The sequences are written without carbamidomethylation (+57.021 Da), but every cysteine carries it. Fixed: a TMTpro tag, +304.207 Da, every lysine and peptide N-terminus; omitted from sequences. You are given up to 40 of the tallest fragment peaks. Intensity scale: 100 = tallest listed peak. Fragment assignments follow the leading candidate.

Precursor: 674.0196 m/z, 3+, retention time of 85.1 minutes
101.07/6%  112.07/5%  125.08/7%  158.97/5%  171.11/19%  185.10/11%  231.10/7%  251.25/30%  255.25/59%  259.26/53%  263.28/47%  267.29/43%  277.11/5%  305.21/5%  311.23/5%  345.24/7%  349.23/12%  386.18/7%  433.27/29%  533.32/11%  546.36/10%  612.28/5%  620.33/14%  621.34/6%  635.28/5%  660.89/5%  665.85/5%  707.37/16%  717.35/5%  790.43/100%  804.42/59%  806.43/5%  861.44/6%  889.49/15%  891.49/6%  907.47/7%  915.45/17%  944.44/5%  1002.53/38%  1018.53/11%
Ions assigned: y6 620.33, y7 +S 707.37, y8 +P 804.42, y10 +PT 1002.53, b1 +Q 433.27, b2 +I 546.36, b4 +ED 790.43, b5 +V 889.49, b6 +E 1018.53, immonium Q 101.07
Best match: QIEDVEPTPSSSSAIR (almost certain, 99%)
Modified residues: only the fixed ones
Source protein: WD repeat-containing protein 70 (Wdr70, G3HJV7)
Position in protein: 76-91
Neutral mass: 2019.037 Da
Residues the ladder does not order: E3-D4, P7-T8, S11-R16

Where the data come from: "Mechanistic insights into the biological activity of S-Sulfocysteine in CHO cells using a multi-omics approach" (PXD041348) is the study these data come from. organism=Cricetulus griseus. Experimental condition: run type: fraction series; strain: CHO-K1 GS; material: cells; extract: tryptic peptides, high pH reversed-phase fraction; fraction: fraction 1. The digesting enzyme was trypsin. These spectra were measured on timsTOF Pro.